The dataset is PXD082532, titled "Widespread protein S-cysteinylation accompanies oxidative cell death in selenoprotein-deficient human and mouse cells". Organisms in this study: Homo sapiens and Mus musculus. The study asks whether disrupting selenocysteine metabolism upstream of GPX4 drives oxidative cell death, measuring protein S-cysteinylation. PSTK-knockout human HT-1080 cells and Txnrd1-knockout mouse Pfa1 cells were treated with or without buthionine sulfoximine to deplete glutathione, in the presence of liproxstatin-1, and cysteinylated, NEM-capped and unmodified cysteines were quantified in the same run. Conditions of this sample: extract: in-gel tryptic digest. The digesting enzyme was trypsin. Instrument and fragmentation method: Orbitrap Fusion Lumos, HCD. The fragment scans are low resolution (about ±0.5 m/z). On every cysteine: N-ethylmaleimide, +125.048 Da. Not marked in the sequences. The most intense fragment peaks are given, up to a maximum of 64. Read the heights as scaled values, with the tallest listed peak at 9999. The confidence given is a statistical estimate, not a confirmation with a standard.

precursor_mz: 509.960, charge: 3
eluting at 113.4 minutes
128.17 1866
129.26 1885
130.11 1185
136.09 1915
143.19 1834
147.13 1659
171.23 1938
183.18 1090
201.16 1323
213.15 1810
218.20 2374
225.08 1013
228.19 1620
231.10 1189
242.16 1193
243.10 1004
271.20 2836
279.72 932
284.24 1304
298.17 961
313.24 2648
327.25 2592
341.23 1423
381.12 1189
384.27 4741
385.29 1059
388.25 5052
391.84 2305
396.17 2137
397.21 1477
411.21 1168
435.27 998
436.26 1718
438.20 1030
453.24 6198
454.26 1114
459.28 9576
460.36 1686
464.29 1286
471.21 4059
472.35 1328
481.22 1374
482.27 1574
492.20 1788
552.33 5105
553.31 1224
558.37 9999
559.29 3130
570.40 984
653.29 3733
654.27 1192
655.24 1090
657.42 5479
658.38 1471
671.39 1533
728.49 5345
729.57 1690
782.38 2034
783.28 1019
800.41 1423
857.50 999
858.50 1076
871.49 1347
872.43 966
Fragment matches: 147.13 = y1, 201.16 = y2-NH3, 218.20 = y2, 271.20 = b2, 279.72 = y6++, 313.24 = y3-H2O, 384.27 = b3, 385.29 = b3 13C, 388.25 = y4, 391.84 = b7-H2O++, 436.26 = b8++, 453.24 = b4-H2O, 454.26 = b4-H2O 13C, 459.28 = y5, 460.36 = y5 13C, 471.21 = b4, 472.35 = b4 13C, 552.33 = b5-H2O, 553.31 = b5-H2O 13C, 558.37 = y6, 559.29 = y6 13C, 570.40 = b5, 653.29 = b6-H2O, 654.27 = b6-H2O 13C, 657.42 = y7, 658.38 = y7 13C, 671.39 = b6, 728.49 = y8, 729.57 = y8 13C, 782.38 = b7-H2O, 783.28 = b7-H2O 13C, 800.41 = b7, 857.50 = y9, 871.49 = b8, 872.43 = b8 13C
Best match: (+42.01)-LDLSVTEAVVAGIAK (fairly confident, 85%)
Modifications: acetylation on the N-terminus
Theoretical neutral mass: 1526.8556 Da
Explained intensity: 70%
Backbone bonds with an ion: 12 of 14
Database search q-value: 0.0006
From protein: Trifunctional purine biosynthetic protein adenosine-3 (GART, P22102)
Location: 543-557
Organism: Homo sapiens
Precursor neutral mass: 1526.858 Da
Stretches of unproven order: L1-D2, G12-I13